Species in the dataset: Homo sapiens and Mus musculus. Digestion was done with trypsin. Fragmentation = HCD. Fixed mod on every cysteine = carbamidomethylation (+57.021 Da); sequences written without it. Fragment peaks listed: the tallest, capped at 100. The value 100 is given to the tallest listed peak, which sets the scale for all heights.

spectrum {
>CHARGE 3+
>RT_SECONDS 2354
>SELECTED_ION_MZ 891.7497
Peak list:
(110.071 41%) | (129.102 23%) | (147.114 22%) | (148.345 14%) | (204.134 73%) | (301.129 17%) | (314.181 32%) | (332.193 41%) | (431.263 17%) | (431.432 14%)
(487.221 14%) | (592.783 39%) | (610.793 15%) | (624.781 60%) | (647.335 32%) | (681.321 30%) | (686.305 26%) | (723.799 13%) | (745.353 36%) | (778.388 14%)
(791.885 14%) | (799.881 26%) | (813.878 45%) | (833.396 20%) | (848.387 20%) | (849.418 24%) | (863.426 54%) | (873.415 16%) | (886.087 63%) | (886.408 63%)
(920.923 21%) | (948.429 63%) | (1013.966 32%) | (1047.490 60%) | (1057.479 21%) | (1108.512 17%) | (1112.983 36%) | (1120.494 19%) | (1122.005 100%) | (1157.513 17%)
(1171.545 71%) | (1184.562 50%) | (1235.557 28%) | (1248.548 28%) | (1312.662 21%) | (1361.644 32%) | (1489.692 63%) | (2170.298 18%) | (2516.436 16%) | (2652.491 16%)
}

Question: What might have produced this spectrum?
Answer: YHNRDTWFQLQHVDADSEVQGK
How sure: 0.99

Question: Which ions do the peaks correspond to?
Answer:
ion	m/z
Imm-H	110.071
y1-H2O	129.102
y1	147.114
y2	204.134
b2	301.129
y3-H2O	314.181
y3	332.193
y4	431.263
b7(2+)	487.221
y11(2+)	592.783
b9(2+)	624.781
y6	647.335
b10(2+)	681.321
b5	686.305
b11(2+)	745.353
b12(2+)	813.878
y8	833.396
b13(2+)	863.426
p-NH3(3+)	886.087
b14(2+)	920.923
y9	948.429
b16(2+)	1013.966
y10	1047.490
b17(2+)	1057.479
b18-H2O(2+)	1112.983
b8	1120.494
b18(2+)	1122.005
b19(2+)	1171.545
y11	1184.562
b20(2+)	1235.557
b9	1248.548
b10	1361.644
b11	1489.692